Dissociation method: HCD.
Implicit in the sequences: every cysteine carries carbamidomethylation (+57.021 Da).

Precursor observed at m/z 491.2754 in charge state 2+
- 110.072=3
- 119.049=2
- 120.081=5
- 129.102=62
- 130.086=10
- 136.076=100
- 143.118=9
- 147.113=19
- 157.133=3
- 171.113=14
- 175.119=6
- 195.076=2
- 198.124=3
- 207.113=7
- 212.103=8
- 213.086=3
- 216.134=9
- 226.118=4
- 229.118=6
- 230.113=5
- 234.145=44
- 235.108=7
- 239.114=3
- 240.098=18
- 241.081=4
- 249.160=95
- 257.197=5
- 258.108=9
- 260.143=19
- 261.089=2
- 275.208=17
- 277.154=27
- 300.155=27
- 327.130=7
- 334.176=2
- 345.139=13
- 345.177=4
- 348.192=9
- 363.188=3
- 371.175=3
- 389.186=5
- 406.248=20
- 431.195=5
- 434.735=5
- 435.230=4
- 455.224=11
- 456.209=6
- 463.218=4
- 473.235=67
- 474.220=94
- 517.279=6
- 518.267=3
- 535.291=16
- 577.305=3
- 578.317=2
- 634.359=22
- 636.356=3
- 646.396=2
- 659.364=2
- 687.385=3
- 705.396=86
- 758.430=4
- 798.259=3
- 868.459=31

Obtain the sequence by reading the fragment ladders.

Charge 2+ and m/z 491.2754 put the neutral mass of the precursor at 980.536 Da.

We read the y series from the C-terminus, starting from water plus a proton (19.018):
y1 147.113: +128.095 = K
y2 275.208: +128.095 = K
y3 406.248: +131.040 = M
y4 535.291: +129.043 = E
y5 634.359: +99.068 = V
y6 705.396: +71.037 = A
y7 868.459: +163.063 = Y
Difference between MH+ and the last y ion: 113.08 = L/I

b series from the N-terminal end, starting value H+ (1.007):
b2 277.154: +276.147 = a gap (could be L/I + Y, in either order)
b3 348.192: +71.038 = A

Answer: the peptide is LYAVEMKK, with calculated mass 980.536 Da. These steps cannot tell L from I.

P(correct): 99%
Fragment matches: 136.076 = immonium Y | 249.160 = a2 | 705.396 = y6 | 129.102 = y1-H2O | 868.459 = y7 | 277.154 = b2 | 300.155 = AVE internal | 634.359 = y5 | 406.248 = y3 | 147.113 = y1 | 260.143 = MK internal | 275.208 = y2 | 535.291 = y4 | 171.113 = AV internal | 130.086 = y1-NH3 | 348.192 = b3 | 143.118 = AV-CO internal | 207.113 = YA-CO internal | 235.108 = YA internal | 229.118 = VE internal | 517.279 = y4-H2O | 257.197 = y2-H2O | 431.195 = AVEM internal | 434.735 = y7++ | 389.186 = EMK internal | 463.218 = YAVE internal | 371.175 = EMK-H2O internal | 518.267 = y4-NH3 | 687.385 = y6-H2O | 334.176 = YAV internal | 261.089 = EM internal